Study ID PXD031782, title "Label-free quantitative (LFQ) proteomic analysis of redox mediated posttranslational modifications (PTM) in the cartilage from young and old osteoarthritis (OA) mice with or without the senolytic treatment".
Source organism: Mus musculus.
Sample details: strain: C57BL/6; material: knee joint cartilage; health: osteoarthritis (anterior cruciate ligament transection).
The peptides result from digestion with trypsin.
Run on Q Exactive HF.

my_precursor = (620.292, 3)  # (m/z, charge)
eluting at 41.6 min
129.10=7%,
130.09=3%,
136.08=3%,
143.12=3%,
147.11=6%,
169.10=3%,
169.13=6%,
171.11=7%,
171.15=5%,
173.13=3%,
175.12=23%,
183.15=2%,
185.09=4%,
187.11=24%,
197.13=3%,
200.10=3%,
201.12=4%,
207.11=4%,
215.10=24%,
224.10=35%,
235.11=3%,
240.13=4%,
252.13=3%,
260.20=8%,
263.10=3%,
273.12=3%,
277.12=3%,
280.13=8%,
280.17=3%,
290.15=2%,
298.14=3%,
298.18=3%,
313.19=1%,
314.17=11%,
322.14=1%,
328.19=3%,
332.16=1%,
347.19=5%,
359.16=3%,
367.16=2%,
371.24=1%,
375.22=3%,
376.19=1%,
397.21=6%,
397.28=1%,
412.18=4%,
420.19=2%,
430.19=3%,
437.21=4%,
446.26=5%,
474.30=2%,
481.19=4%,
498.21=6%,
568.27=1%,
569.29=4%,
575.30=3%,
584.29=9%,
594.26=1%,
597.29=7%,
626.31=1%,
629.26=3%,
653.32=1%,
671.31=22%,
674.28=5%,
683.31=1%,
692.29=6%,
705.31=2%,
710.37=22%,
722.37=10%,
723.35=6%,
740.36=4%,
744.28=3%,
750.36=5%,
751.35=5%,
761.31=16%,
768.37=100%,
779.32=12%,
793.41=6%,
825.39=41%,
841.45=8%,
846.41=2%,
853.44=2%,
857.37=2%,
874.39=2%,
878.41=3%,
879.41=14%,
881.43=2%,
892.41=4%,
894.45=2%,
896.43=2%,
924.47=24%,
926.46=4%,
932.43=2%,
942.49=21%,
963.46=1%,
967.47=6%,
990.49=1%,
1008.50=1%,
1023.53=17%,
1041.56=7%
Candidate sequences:
1) [Carbamidomethyl]-EKDFDSLAQPSFFDR, probability 0.70
Precursor neutral mass: 1857.854 Da
Fragment assignments: 175.12 (y1); 273.12 (y2-NH3); 280.13 (b4-H2O++); 290.15 (y2); 298.14 (b2-NH3); 313.19 (internal LAQ); 332.16 (internal PSF); 412.18 (b3-H2O); 420.19 (y3-NH3); 430.19 (b3); 437.21 (y3); 584.29 (y4); 594.26 (internal PSFFD); 671.31 (y5); 674.28 (b5-H2O); 692.29 (b5); 750.36 (y6-H2O); 751.35 (y6-NH3); 761.31 (b6-H2O); 768.37 (y6); 779.32 (b6); 874.39 (b7-H2O); 878.41 (y7-H2O); 879.41 (y7-NH3); 892.41 (b7); 896.43 (y7); 967.47 (y8)